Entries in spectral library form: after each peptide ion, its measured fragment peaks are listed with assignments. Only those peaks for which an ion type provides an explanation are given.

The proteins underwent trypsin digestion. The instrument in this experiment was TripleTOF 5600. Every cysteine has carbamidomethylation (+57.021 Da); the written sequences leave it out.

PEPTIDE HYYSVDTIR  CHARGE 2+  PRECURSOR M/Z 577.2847
110.071	84	imm(H)
136.075	19	imm(Y)
158.093	4	y1-NH3
175.118	16	y1
187.146	5	TI-CO internal
215.141	3	TI internal
223.108	3	YS-CO internal
233.090	3	YS-H2O internal
251.104	5	YS internal
271.177	8	y2-NH3
273.136	82	a2
288.203	9	y2
299.140	9	YY-CO internal
301.130	89	b2
316.147	5	VDT internal
327.133	10	YY internal
389.255	41	y3
403.180	7	SVDT internal
446.186	18	b3-H2O
464.192	17	b3
487.250	10	y4-NH3
504.272	7	y4
603.344	8	y5
690.375	55	y6
765.312	9	b6
835.437	7	y7-H2O
836.415	4	y7-NH3
848.344	4	b7-H2O
853.446	100	y7
998.490	10	y8-H2O
1016.500	74	y8
Confidence: 0.99

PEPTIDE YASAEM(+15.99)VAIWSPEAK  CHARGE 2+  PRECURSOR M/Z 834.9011
136.074	1	imm(Y)
147.112	1	y1
207.111	2	a2
218.146	2	y2
235.106	5	b2
322.136	4	b3
359.162	1	ASAE internal
375.162	1	b4-H2O
444.241	14	y4
522.232	1	b5
531.265	10	y5
605.263	2	b6-CH4SO
717.361	17	y6
717.832	2	y13++
768.329	6	b7
825.880	2	p-H2O++
830.460	7	y7
839.370	3	b8
901.476	8	y8
952.468	3	b9
1000.546	4	y9
1138.548	6	b10
1147.577	5	y10
1212.632	1	y11-CH4SO
1225.575	1	b11
1276.607	1	y11
1370.708	3	y13-CH4SO
1668.788	100	p
Confidence: 0.99